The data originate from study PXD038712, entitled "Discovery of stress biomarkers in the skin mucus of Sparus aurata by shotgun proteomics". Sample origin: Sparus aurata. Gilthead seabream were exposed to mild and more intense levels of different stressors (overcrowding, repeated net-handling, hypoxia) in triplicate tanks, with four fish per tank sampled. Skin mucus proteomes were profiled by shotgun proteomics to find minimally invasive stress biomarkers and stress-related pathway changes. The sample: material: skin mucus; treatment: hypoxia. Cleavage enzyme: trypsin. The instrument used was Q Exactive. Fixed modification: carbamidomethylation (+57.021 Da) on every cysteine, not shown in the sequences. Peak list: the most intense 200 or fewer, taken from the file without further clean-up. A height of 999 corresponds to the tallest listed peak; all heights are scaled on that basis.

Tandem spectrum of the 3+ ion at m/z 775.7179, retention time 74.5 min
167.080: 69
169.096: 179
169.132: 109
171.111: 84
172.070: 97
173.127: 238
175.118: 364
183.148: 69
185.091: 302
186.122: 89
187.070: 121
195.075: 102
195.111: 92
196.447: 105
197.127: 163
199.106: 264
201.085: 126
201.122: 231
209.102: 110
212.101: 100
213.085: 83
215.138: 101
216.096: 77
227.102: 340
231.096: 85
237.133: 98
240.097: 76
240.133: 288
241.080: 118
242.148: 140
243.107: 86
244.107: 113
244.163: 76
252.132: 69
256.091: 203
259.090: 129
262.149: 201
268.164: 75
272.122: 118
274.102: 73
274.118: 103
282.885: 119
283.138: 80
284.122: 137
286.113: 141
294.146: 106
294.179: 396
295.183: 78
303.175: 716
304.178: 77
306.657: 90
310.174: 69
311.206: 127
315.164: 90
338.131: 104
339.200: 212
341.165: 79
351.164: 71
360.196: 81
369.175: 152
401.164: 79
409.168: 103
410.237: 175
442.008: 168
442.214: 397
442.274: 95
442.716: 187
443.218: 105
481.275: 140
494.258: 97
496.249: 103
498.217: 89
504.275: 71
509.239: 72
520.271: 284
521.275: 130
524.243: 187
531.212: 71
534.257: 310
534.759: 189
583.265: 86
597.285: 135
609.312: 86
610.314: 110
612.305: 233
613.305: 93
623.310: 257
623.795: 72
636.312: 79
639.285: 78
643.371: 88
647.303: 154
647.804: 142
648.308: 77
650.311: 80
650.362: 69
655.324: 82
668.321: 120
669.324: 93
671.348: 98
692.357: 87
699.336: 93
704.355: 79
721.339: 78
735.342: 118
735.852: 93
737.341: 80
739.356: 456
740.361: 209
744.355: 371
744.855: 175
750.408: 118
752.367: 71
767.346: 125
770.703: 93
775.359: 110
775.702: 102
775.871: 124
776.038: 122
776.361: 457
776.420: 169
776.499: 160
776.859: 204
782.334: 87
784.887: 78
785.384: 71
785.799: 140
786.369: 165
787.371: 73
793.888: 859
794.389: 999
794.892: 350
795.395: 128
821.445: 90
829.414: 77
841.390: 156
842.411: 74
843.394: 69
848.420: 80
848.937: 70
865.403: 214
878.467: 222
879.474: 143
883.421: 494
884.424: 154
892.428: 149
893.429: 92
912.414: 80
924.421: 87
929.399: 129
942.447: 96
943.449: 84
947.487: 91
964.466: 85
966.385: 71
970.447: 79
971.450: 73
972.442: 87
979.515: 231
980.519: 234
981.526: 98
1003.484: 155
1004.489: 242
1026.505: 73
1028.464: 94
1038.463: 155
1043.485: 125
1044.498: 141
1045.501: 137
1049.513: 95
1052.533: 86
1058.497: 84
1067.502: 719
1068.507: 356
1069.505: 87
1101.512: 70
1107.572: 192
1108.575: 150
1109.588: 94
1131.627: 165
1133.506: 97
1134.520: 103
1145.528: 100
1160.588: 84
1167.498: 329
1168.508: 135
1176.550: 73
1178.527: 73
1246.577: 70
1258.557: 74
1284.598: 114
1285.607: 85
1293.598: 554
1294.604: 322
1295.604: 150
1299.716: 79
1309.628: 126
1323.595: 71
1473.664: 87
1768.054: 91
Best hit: EEPAAVAAPPVPEPSPSSPPDQR
Estimated confidence: 0.99
Other possibilities: none close
Formula: C101H157N27O36
Mass error: +1.5 ppm
Intensity explained: 44%
Bond coverage: 14 of 22
Protein match: Jupiter microtubule associated homolog 2 (JPT2, A0A671VQQ8)
Location: 157-179
Species: Sparus aurata
Neutral mass: 2324.132 Da
Residues the ladder does not order: P3-A5, P9-V11, P12-E13, P19-D21
Labelled peaks: y1 (175.12), a2 (231.10), int. PAA (240.13), b2-18 (241.08), int. AAV (242.15), b2 (259.09), int. SPS (272.12), int. PPV (294.18), int. PPV M+1 (295.18), y2 (303.18), y2 M+1 (304.18), y5(2+) (306.66), b3-18 (338.13), int. PAAV (339.20), y6-18(2+) (341.17), int. EPAA (369.18), b4-18 (409.17), int. PAAVA (410.24), y8(2+) (442.21), y8(2+) M+1 (442.72), y8(2+) M+2 (443.22), int. PAAVAA (481.28), b5 (498.22), int. PPVPE (520.27), int. PPVPE M+1 (521.28), y10(2+) (534.26), y10(2+) M+1 (534.76), b6 (597.29), y5 (612.31), y5 M+1 (613.31), y12(2+) (647.30), y12(2+) M+1 (647.80), y12(2+) M+2 (648.31), b7-18 (650.31), b7 (668.32), b7 M+1 (669.32), y6 (699.34), b8 (739.36), b8 M+1 (740.36), y15-18(2+) (784.89), y15-18(2+) M+1 (785.38), y7 (786.37), y7 M+1 (787.37), y15(2+) (793.89), y15(2+) M+1 (794.39), y15(2+) M+2 (794.89), y15(2+) M+3 (795.40), y16(2+) (829.41), y8-18 (865.40), y8 (883.42), y8 M+1 (884.42), y9 (970.45), y9 M+1 (971.45), y10 (1067.50), y10 M+1 (1068.51), y10 M+2 (1069.51), y11-18 (1178.53), y12 (1293.60), y12 M+1 (1294.60), y12 M+2 (1295.60)